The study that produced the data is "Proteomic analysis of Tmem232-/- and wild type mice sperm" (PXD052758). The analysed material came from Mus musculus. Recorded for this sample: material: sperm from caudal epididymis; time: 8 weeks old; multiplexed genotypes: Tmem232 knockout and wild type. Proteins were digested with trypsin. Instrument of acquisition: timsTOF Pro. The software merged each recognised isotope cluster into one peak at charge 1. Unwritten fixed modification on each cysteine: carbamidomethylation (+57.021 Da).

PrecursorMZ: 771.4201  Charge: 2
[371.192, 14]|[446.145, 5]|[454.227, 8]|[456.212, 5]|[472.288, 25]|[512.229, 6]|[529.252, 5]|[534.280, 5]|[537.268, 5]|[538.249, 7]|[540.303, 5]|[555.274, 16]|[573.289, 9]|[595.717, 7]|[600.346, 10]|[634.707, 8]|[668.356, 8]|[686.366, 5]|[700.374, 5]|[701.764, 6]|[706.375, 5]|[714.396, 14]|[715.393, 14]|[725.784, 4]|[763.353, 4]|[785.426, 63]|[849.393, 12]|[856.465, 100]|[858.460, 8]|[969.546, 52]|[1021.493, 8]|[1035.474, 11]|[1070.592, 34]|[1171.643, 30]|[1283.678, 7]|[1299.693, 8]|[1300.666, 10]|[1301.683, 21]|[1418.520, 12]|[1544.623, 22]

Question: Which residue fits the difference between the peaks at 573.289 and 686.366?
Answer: The distance between the peaks is 113.077, which fits the residue mass of leucine or isoleucine (L/I), 113.084.

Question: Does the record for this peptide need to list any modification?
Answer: No modification to report.

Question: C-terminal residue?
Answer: R, that is, arginine.

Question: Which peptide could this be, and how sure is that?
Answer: LQETTLAANQPLSR
Est. probability: 0.99
Other candidates: nothing close

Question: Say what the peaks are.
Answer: 371.192: b3, 454.227: b4-H2O, 472.288: y4, 555.274: b5-H2O, 573.289: b5, 600.346: y5, 668.356: b6-H2O, 686.366: b6, 714.396: y6, 785.426: y7, 856.465: y8, 969.546: y9, 1070.592: y10, 1171.643: y11